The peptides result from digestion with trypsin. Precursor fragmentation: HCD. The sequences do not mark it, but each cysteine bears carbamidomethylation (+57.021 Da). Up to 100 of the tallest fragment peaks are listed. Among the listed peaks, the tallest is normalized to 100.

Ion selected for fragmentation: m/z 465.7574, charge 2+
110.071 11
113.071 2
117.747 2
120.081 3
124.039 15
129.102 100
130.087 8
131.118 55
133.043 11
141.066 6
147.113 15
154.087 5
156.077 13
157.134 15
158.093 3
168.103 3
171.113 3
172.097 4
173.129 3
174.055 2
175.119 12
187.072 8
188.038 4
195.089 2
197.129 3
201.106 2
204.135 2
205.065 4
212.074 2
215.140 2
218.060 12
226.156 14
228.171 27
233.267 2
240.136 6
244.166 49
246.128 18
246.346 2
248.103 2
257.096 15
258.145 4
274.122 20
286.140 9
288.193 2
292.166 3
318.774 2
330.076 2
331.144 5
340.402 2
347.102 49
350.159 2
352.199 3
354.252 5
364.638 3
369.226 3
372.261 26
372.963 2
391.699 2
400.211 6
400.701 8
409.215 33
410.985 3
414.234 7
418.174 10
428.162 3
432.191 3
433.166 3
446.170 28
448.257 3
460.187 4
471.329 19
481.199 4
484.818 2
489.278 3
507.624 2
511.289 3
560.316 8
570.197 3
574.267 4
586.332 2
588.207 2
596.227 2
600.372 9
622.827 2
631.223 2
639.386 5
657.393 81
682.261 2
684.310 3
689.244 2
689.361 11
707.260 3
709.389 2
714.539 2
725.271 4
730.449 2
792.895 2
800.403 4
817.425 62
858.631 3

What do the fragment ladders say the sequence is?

Precursor at m/z 465.7574 and 2+, hence neutral mass 929.500 Da.

From a start of water plus a proton (19.018), the y ions read from the C-terminal end:
y1 147.113: +128.095 = K
y2 244.166: +97.053 = P
y3 372.261: +128.095 = K
y4 471.329: +99.068 = V
y5 600.372: +129.043 = E
y6 657.393: +57.021 = G
y7 817.425: +160.032 = C(+57.02)
How far from the last y ion to MH+? 113.08 = L/I

b ladder (N-terminus first), start = proton (1.007):
b2 274.122: +273.115 = a mass that would fit C(+57.02) + L/I, or S + W
b3 331.144: +57.022 = G
b4 460.187: +129.043 = E

Result: LCGEVKPK, 929.500 Da (calculated). The masses do not tell L from I, so that choice is not read from the ladders.

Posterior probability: 99%
Assignments: 147.113 = y1+ | 244.166 = y2+ | 372.261 = y3+ | 471.329 = y4+ | 600.372 = y5+ | 657.393 = y6+ | 817.425 = y7+ | 409.215 = y7++ | 274.122 = b2+ | 331.144 = b3+ | 460.187 = b4+ | 129.102 = y1-H2O+ | 130.087 = y1-NH3+ | 226.156 = y2-H2O+ | 354.252 = y3-H2O+ | 639.386 = y6-H2O+ | 800.403 = y7-NH3+ | 400.211 = y7-H2O++ | 400.701 = y7-NH3++ | 246.128 = a2+ | 432.191 = a4+ | 286.140 = int. GEV | 347.102 = int. CGE | 414.234 = int. GEVK | 446.170 = int. CGEV | 133.043 = imm C(cam)